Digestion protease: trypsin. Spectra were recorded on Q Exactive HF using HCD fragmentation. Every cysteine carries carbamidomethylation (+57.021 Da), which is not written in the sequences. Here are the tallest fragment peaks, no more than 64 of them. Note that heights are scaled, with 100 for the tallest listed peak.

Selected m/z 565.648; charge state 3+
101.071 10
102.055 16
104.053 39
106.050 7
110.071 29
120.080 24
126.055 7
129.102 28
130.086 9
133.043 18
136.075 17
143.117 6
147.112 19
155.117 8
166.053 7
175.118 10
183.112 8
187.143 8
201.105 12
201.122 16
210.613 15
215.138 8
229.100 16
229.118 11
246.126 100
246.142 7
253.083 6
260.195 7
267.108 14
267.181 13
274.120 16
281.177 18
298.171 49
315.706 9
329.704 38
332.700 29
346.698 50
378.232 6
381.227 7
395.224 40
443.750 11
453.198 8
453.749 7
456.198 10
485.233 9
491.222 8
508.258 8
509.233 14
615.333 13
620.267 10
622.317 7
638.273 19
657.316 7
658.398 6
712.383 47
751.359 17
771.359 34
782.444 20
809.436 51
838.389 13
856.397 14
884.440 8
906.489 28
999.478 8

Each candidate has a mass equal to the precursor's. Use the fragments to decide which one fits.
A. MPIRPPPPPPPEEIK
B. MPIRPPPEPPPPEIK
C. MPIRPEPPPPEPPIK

Option A, MPIRPPPPPPPEEIK.

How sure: confident, 99%
Fragment ions:
102.055 → imm(E)
104.053 → imm(M)
129.102 → y1-H2O
130.086 → y1-NH3
147.112 → y1
201.105 → a2
229.100 → b2
260.195 → y2
298.171 → b5(2+)
346.698 → b6(2+)
395.224 → b7(2+)
443.750 → b8(2+)
453.198 → int. PPEE
453.749 → y8(2+)
615.333 → y5
658.398 → int. PIRPPP
712.383 → y6
782.444 → y14(2+)
809.436 → y7
906.489 → y8